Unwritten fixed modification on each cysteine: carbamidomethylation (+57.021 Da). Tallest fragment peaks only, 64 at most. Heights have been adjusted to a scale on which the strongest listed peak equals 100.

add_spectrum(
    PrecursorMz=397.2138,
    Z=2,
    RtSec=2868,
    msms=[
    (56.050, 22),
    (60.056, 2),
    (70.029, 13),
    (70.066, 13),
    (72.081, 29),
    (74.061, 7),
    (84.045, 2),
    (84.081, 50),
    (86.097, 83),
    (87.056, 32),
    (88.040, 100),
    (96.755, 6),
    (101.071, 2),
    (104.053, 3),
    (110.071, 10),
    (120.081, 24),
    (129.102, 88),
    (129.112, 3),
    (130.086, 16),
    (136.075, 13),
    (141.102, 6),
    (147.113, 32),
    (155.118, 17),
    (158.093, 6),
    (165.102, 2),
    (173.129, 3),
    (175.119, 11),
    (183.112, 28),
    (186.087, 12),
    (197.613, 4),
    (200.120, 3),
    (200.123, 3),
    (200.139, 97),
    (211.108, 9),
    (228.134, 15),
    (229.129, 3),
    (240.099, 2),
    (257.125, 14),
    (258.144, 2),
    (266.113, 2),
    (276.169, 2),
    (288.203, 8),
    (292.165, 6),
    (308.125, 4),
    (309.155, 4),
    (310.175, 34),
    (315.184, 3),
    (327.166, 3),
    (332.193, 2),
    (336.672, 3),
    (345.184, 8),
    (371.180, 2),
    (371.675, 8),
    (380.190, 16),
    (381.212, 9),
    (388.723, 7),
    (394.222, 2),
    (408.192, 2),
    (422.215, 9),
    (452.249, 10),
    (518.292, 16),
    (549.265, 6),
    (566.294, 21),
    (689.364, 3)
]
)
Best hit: NLNAAYK
Certainty: near certain
Runners-up: none
Modifications: none | Explained intensity: 55% | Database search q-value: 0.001 | From protein: Metallo-beta-lactamase domain-containing protein (TRIADDRAFT_37642, B3RTI2) | Measured neutral mass: 792.413 Da
Fragment matches: 147.113 (y1); 310.175 (y2); 381.212 (y3); 452.249 (y4); 566.294 (y5); 228.134 (b2); 129.102 (y1-H2O); 130.086 (y1-NH3); 292.165 (y2-H2O); 549.265 (y5-NH3); 211.108 (b2-NH3); 87.056 (a1); 200.139 (a2); 257.125 (internal NAA); 84.081 (imm. K-NH3); 86.097 (imm. L/I); 136.075 (imm. Y)

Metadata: The origin of the sample is Trichoplax sp. H2. The protease here was trypsin. Run on Q Exactive, fragmented with HCD.